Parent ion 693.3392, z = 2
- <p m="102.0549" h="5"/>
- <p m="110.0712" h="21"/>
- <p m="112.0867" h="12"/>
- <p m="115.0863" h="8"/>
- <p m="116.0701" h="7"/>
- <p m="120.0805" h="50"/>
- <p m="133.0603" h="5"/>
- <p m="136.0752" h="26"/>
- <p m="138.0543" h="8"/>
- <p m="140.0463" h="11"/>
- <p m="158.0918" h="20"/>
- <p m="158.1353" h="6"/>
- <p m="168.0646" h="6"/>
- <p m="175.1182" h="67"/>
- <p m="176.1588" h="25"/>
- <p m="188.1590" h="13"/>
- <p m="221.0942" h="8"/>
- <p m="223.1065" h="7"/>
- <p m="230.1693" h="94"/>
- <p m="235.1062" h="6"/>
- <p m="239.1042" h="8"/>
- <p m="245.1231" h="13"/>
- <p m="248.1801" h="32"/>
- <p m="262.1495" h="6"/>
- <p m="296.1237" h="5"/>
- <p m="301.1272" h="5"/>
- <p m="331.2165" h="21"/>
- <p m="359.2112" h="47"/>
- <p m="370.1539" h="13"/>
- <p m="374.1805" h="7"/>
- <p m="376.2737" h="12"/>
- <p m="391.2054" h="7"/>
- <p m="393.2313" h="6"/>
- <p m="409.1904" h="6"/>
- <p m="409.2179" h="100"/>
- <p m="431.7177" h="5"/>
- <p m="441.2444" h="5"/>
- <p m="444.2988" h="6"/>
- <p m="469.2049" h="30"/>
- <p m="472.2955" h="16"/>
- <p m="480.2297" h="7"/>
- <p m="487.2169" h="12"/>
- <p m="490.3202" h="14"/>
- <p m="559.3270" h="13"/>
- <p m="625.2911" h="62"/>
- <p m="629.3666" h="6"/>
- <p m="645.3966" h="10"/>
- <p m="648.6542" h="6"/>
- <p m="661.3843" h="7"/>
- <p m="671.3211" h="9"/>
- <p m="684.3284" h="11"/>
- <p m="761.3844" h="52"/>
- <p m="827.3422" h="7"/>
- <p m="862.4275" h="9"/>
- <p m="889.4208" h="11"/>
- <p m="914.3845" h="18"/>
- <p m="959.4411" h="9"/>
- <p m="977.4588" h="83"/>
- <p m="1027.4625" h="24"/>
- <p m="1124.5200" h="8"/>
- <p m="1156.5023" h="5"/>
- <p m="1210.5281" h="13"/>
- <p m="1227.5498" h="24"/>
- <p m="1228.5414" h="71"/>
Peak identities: 102.0549 [imm E], 112.0867 [imm R-NH3], 120.0805 [imm F], 158.0918 [y1-NH3+], 175.1182 [y1+], 230.1693 [intact tag], 235.1062 [internal-FS], 245.1231 [y2-NH3+], 262.1495 [y2+], 331.2165 [a1+], 359.2112 [b1+], 391.2054 [y3-H2O+], 409.2179 [y3+], 444.2988 [a2+], 472.2955 [b2+], 559.3270 [b3+], 625.2911 [y5+], 684.3284 [parent-H2O++], 761.3844 [b5+], 827.3422 [y7+], 862.4275 [b6+], 914.3845 [y8+], 959.4411 [b7-H2O+], 977.4588 [b7+], 1027.4625 [y9+], 1124.5200 [b8+]
Top hit: (tmt)-ELSSDTDFSR
Probability: 0.99
Theoretical neutral mass: 1384.6673 Da | Error: -2.5 ppm | Matched intensity: 61% | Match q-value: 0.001 | Neutral mass: 1384.664 Da | Cleavage: one end was not made by the enzyme

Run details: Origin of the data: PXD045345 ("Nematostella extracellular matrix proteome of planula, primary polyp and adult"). Organism(s): Nematostella vectensis. The sample: material: decellularized mesoglea (extracellular matrix). Digest: trypsin. Acquired on Q Exactive.